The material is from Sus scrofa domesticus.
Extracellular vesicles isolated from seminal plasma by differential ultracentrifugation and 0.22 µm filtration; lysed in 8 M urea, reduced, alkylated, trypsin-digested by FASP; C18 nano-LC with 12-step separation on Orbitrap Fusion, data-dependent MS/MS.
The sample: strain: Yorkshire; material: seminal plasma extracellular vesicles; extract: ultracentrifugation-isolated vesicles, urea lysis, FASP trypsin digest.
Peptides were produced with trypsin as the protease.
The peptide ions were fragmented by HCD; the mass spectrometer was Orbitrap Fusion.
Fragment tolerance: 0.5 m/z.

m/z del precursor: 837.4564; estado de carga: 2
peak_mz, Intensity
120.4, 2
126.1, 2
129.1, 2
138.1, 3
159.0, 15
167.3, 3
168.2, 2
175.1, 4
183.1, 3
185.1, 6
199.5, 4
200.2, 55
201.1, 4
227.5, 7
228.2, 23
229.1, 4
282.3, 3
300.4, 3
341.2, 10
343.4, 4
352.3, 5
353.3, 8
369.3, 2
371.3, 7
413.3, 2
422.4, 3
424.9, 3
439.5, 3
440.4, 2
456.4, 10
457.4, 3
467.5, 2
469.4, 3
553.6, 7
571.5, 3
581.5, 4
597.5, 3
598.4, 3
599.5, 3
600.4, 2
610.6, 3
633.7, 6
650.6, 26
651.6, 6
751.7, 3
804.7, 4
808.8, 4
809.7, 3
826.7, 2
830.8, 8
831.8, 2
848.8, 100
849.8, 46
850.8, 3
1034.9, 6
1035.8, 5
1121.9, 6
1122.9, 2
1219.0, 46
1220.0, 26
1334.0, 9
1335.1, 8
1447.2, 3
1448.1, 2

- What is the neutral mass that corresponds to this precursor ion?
  The value is 1672.898 Da, the product of (m/z − 1.00728) and 2.

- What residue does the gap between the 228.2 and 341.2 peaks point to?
  gap=113.0; residue=leucine or isoleucine (L/I); residue mass=113.1

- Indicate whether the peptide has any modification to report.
  Modifications to report: none.

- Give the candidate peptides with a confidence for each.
  1. NILDPSWPTPPPALR 99%

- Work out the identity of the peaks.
  159.0: Imm-W
200.2: a(2)
228.2: b(2)
341.2: b(3)
456.4: b(4) or y(4)
633.7: y(6)-NH3
650.6: y(6)
651.6: y(6) M+1
751.7: y(7)
826.7: b(7)
830.8: y(8)-H2O
848.8: y(8)
849.8: y(8) M+1
1034.9: y(9)
1035.8: y(9) M+1
1219.0: y(11)
1220.0: y(11) M+1
1334.0: y(12)
1335.1: y(12) M+1

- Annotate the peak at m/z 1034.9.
  Assignment for m/z 1034.9: y(9), i.e. the last 9 residues (WPTPPPALR), charge 1+.

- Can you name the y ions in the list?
  y6, y7, y8, y9, y11 and y12.

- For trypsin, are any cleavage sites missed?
  Zero missed sites.